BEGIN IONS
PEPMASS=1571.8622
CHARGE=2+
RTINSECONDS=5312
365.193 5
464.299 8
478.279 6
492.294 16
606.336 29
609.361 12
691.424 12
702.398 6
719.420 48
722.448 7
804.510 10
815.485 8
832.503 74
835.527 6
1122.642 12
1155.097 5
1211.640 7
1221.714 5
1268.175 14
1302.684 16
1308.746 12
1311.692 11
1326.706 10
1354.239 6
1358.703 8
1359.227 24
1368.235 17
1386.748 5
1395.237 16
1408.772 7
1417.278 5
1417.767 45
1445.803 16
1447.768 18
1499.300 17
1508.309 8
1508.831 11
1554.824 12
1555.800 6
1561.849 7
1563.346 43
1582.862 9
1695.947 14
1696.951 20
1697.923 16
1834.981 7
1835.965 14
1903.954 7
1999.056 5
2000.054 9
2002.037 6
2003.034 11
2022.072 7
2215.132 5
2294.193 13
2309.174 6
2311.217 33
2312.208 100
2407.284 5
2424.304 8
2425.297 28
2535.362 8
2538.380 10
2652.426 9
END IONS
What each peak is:
* 609.361 = y(5)
* 722.448 = y(6)
* 835.527 = y(7)
* 1122.642 = y(10)
* 1221.714 = y(11)
* 1308.746 = y(12)
* 1445.803 = y(13)
* 1582.862 = y(14)
* 1695.947 = y(15)
* 1999.056 = y(18)
* 2311.217 = y(21)
* 2424.304 = y(22)
* 492.294 = b(5)
* 606.336 = b(6)
* 719.420 = b(7)
* 832.503 = b(8)
* 1447.768 = b(14)
* 1697.923 = b(16)
* 1834.981 = b(17)
* 1417.278 = b(27)^2
* 2294.193 = y(21)-NH3
* 2407.284 = y(22)-NH3
* 1499.300 = y(27)-NH3^2
* 702.398 = b(7)-NH3
* 815.485 = b(8)-NH3
* 1903.954 = b(18)-H2O
* 2003.034 = b(19)-H2O
* 1302.684 = b(25)-NH3^2
* 1359.227 = b(26)-NH3^2
* 1408.772 = b(27)-NH3^2
* 464.299 = a(5)
* 691.424 = a(7)
* 804.510 = a(8)
* 1563.346 = p-NH3^2
* 365.193 = int LHN
* 478.279 = int LLHN
* 1696.951 = y(15) isotope
* 2000.054 = y(18) isotope
Proposed peptide: AGLLHNILPSQSTDLHHSVGTELLSLVYK, probability 99%
Error: +8.8 ppm; Share of listed intensity explained: 60%; Cleavages seen: 15 of 28; Protein: DNA-dependent protein kinase catalytic subunit (PRKDC, P78527); Species: Homo sapiens; Measured neutral mass: 3141.710 Da

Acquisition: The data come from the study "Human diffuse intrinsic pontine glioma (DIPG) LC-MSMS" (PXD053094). The sample originates from Homo sapiens. Sample conditions: material: anti-Flag immunoprecipitate from whole-cell lysate; extract: Flag affinity pull-down, SDS-PAGE gel bands. Proteolysis: trypsin. Note that the data were acquired on Q Exactive HF with HCD fragmentation.